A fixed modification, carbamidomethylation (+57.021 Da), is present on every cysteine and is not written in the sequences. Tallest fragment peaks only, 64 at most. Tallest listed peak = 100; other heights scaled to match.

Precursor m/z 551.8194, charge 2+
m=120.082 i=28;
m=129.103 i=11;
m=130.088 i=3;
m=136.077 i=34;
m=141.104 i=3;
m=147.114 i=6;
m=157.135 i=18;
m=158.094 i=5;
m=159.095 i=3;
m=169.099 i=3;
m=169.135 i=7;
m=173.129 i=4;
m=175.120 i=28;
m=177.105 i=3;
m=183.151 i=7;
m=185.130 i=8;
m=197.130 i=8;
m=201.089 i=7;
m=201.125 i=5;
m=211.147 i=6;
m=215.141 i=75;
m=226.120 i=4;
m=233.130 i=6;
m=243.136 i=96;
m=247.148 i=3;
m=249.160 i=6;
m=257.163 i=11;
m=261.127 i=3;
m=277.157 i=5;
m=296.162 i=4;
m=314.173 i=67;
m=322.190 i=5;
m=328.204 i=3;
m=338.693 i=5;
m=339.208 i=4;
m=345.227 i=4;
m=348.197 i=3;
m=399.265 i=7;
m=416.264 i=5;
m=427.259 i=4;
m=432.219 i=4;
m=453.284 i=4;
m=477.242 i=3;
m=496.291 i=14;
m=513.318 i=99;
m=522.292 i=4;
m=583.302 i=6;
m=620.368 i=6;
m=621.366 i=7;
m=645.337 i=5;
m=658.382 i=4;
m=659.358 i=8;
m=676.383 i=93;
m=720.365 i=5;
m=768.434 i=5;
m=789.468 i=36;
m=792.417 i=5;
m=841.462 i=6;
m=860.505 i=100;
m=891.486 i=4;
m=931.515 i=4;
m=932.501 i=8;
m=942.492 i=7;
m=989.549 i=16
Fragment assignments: Y immonium = 136.077; int. PA-CO = 141.104; int. AI-CO = 157.135; y1-NH3 = 158.094; int. PA = 169.099; y1 = 175.120; int. AI = 185.130; int. EA = 201.089; a2 = 215.141; int. PAG = 226.120; int. YP-CO = 233.130; b2 = 243.136; int. IY-CO = 249.160; y5^2+ = 257.163; int. YP = 261.127; int. IY = 277.157; b3-H2O = 296.162; b3 = 314.173; y3-NH3 = 328.204; y6^2+ = 338.693; int. PAGL = 339.208; y3 = 345.227; int. AIY = 348.197; a4 = 399.265; y4 = 416.264; b4 = 427.259; int. EAIY = 477.242; y5-NH3 = 496.291; y5 = 513.318; y6-NH3 = 659.358; y6 = 676.383; y7 = 789.468; y8 = 860.505; y9 = 989.549
Candidates:
#1 LEAIYPAGLR: 99%
Modifications: none; Elemental formula: C51H83N13O14; Calculated mass: 1101.6182 Da; Matched intensity: 81%; Cleavages seen: 8 of 9; Organism: Bombyx mori

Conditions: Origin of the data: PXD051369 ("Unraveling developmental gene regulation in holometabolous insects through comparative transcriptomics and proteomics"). The biological source of the sample is Bombyx mori. Experimental condition: material: whole animal; time: egg, freshly laid (white); stage: egg. The digesting enzyme was trypsin. Precursors were fragmented using HCD; instrument: Orbitrap Exploris 480.